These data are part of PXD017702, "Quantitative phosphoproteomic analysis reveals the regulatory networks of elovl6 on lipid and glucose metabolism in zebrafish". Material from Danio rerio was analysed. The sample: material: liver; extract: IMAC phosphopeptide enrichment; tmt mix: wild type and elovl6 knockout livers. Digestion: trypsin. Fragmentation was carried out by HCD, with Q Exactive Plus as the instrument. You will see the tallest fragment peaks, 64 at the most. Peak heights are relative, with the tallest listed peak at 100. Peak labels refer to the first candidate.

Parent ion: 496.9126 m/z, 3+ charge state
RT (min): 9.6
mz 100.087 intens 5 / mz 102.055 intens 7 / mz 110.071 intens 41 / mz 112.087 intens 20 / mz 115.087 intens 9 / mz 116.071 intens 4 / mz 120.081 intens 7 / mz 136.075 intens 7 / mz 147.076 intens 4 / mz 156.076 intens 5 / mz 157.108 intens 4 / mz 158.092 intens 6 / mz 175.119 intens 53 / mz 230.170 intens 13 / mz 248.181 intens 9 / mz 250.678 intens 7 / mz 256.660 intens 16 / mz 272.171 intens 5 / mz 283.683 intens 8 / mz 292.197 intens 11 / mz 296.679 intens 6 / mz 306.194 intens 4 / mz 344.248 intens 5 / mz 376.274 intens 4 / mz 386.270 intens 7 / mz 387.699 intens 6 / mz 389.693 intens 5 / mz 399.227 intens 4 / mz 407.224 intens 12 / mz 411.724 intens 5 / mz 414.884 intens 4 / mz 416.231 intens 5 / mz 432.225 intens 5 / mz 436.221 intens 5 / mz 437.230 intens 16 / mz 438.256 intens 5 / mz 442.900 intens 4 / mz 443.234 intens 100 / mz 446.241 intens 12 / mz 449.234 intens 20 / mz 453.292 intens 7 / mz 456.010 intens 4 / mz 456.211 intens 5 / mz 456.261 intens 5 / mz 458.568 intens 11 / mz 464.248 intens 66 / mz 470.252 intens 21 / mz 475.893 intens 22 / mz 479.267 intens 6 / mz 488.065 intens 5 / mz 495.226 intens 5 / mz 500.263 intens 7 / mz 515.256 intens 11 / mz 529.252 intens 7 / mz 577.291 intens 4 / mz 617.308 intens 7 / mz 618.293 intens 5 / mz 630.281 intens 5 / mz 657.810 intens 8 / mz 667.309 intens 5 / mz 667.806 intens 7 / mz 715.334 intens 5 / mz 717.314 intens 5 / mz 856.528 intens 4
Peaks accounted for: 175.119 = y1; 112.087 = imm R-NH3; 230.170 = whole tag; 657.810 = b10++; 529.252 = y9++; 102.055 = imm E; 158.092 = y1-NH3; 387.699 = b5++; 618.293 = b4; 432.225 = b2; 436.221 = b6++; 715.334 = y6; 157.108 = y1-H2O
Shortlist: {"[+229.1629]-SDADRPEQADR": "90%"}
Modifications: a TMT 6/10/11-plex tag on the N-terminus
Formula: C56[13C]4H98N19[15N]O24
Calculated mass: 1487.7167 Da
Intensity explained: 20%
Bond coverage: 5 of 10
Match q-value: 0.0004
Source protein: La-related protein 1B isoform X1 (larp1b, A0AB32TBB5)
Precursor neutral mass: 1487.716 Da
Stretches of unproven order: S1-D2, A3-D4, E7-D10